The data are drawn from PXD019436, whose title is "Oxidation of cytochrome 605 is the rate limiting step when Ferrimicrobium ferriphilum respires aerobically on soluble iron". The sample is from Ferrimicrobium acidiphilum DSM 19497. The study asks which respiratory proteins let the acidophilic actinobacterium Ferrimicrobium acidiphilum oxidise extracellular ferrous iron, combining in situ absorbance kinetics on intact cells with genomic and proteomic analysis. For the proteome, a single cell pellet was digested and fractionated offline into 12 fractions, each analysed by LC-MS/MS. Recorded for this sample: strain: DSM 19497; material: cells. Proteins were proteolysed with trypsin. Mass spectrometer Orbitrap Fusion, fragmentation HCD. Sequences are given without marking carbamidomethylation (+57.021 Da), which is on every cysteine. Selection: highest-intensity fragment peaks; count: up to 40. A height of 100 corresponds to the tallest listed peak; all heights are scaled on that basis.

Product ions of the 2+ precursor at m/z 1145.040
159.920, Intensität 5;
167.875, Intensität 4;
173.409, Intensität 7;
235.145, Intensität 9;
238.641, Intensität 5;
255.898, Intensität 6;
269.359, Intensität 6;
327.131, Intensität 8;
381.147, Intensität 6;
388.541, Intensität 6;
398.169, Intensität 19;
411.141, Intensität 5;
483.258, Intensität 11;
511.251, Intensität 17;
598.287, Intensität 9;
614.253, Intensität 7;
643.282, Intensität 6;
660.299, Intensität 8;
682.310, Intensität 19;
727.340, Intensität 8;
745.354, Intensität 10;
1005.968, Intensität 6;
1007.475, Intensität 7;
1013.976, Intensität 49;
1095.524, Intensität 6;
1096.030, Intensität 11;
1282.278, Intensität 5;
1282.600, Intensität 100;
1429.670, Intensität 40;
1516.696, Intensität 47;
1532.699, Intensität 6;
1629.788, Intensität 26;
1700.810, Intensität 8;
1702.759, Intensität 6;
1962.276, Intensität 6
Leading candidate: VYPDNALSFPENFLSMMWK
Confidence in the match: 0.90
Close rivals: none in contention
Mods: none | Molecular formula: C107H153N23O29S2 | Calculated mass: 2288.0646 Da | Bonds covered: 8 of 18 | Protein: Citrate synthase (aarA, A0A0D8FWD8) | Protein positions: 184-202 | Protein's organism: Ferrimicrobium acidiphilum | Peptide ends: one end was not made by the enzyme | Order not fixed by the main ion series: P3-N5, P10-L14, S15-K19
Fragment annotation: 682.310 [y5], 1282.600 [y10], 1429.670 [y11], 1516.696 [y12], 1629.788 [y13], 1700.810 [y14], 1013.976 [y17 2+], 1095.524 [y18 2+], 660.299 [b6], 1007.475 [b9], 643.282 [b6-NH3], 235.145 [a2], 327.131 [internal-PDN], 398.169 [internal-PDNA], 511.251 [internal-PDNAL], 598.287 [internal-PDNALS], 1096.030 [y18 2+ isotope]